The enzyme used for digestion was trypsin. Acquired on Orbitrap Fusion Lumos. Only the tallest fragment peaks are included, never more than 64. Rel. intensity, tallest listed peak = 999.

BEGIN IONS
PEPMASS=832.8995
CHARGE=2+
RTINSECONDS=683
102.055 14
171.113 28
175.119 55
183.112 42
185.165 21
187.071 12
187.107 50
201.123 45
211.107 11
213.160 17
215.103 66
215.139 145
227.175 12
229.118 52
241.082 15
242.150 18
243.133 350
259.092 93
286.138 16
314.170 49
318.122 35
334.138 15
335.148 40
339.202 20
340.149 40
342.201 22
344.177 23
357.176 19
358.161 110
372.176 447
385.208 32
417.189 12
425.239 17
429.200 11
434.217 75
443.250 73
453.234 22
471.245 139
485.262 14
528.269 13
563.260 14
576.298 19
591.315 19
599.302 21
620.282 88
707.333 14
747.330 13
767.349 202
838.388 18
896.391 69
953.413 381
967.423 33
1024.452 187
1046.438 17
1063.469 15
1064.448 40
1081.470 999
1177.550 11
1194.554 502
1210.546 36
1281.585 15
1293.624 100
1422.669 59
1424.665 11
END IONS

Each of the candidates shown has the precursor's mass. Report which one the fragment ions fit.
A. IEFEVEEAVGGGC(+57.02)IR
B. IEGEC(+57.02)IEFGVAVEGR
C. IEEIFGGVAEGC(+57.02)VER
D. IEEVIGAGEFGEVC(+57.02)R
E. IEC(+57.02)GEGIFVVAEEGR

D fits best.

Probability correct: 0.99
Identified fragments: 102.055 = immonium E | 171.113 = internal IG | 175.119 = y1 | 185.165 = internal VI-CO | 187.071 = internal GE | 201.123 = internal EV-CO | 211.107 = internal EV-H2O | 213.160 = internal VI | 215.139 = a2 | 229.118 = internal EV | 241.082 = internal EE-H2O | 242.150 = internal IGA | 243.133 = b2 | 259.092 = internal EE | 286.138 = internal GEV | 318.122 = y2-NH3 | 334.138 = internal GEF | 335.148 = y2 | 340.149 = internal EEV-H2O | 342.201 = internal EVI | 344.177 = a3 | 358.161 = internal EEV | 372.176 = b3 | 417.189 = y3-NH3 | 434.217 = y3 | 443.250 = a4 | 453.234 = b4-H2O | 471.245 = b4 | 563.260 = y4 | 620.282 = y5 | 767.349 = y6 | 896.391 = y7 | 953.413 = y8 | 1024.452 = y9 | 1063.469 = y10-H2O | 1064.448 = y10-NH3 | 1081.470 = y10 | 1194.554 = y11 | 1293.624 = y12 | 1422.669 = y13